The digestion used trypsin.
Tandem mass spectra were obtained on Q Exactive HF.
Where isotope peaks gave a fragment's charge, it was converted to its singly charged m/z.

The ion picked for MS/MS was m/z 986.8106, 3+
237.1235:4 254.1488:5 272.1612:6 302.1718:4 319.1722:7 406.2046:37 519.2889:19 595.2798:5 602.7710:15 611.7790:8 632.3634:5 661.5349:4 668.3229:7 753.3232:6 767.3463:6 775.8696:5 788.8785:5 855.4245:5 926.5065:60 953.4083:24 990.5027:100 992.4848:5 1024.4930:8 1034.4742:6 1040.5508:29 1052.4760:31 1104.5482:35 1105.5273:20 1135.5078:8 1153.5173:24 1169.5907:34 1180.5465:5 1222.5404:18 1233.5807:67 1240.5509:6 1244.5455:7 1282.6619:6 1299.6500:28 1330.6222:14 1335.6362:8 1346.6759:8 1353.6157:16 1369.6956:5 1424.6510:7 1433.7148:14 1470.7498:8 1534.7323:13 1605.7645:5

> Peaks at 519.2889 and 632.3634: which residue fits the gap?
The gap comes to 113.0745. The residue that fits is leucine or isoleucine (L/I), residue mass 113.0841.

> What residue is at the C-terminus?
Arginine, symbol R.

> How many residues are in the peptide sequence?
Its length is 28 residues.

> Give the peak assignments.
254.1488,b3-H2O
272.1612,b3
302.1718,internal TSL
319.1722,y3
406.2046,y4
519.2889,y5
595.2798,b6
611.7790,b12-H2O++
632.3634,y6
668.3229,b13-H2O++
767.3463,b8
926.5065,y9-CH4SO
953.4083,b9
990.5027,y9
1024.4930,b20-H2O++
1034.4742,b10-H2O
1040.5508,y10-CH4SO
1052.4760,b10
1104.5482,y10
1135.5078,b11-H2O
1153.5173,b11
1169.5907,y11-CH4SO
1222.5404,b12-H2O
1233.5807,y11
1240.5509,b12
1335.6362,b13-H2O
1346.6759,y12
1369.6956,y13-CH4SO
1433.7148,y13
1470.7498,y14-CH4SO
1534.7323,y14
1605.7645,y15

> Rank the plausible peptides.
GTLEGHN(deam)GWVTSLATSIENPNM(ox)LLSGSR
Probability correct: 95%

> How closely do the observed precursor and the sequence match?
The theoretical value, m/z 986.8136, yields a relative error of -3.0 ppm.